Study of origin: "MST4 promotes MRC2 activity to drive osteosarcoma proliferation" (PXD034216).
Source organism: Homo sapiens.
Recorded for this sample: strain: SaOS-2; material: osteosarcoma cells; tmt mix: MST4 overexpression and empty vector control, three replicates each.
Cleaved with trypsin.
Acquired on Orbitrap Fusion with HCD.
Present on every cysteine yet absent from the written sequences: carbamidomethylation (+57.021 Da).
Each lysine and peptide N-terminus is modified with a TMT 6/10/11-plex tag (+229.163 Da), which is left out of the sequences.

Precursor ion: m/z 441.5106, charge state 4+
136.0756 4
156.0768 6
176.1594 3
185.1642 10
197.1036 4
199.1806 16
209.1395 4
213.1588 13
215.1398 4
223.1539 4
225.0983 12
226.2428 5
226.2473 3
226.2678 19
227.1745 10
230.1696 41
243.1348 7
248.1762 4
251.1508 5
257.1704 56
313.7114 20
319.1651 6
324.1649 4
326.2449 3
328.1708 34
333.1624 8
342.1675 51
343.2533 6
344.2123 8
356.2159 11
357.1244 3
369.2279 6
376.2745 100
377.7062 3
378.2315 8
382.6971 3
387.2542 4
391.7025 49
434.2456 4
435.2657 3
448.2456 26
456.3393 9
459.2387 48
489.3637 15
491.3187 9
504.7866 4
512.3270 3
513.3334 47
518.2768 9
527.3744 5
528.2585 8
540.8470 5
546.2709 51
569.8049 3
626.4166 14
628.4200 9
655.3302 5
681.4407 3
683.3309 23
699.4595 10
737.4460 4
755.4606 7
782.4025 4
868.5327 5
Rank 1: NDSHVLIELHK [0.99]
Modifications: only the fixed ones; Chemical formula: C73[13C]8H133N19[15N]2O22; Calculated mass: 1762.0143 Da; Precursor mass error: -0.6 ppm; Share of listed intensity explained: 81%; Backbone bonds with an ion: 10 of 10; Precursor neutral mass: 1762.013 Da; Residues the ladder does not order: none
Peaks accounted for: {"185.1642": "internal VL-CO", "197.1036": "internal SH-CO", "199.1806": "internal LI-CO", "213.1588": "internal VL", "215.1398": "internal IE-CO", "223.1539": "internal LH-CO", "225.0983": "internal SH", "227.1745": "internal LI", "230.1696": "whole tag", "243.1348": "internal IE", "251.1508": "internal LH", "257.1704": "y(2)++", "313.7114": "y(3)++", "324.1649": "internal SHV", "326.2449": "internal VLI", "333.1624": "b(4)-H2O++", "342.1675": "b(4)++", "344.2123": "b(1)+", "356.2159": "internal LIE", "369.2279": "y(4)-H2O++", "376.2745": "y(1)+", "378.2315": "y(4)++", "382.6971": "b(5)-H2O++", "391.7025": "b(5)++", "448.2456": "b(6)++", "459.2387": "b(2)+", "491.3187": "y(6)++", "504.7866": "b(7)++", "513.3334": "y(2)+", "518.2768": "a(3)+", "528.2585": "b(3)-H2O+", "540.8470": "y(7)++", "546.2709": "b(3)+", "626.4166": "y(3)+", "655.3302": "a(4)+", "683.3309": "b(4)+", "737.4460": "y(4)-H2O+", "755.4606": "y(4)+", "782.4025": "b(5)+"}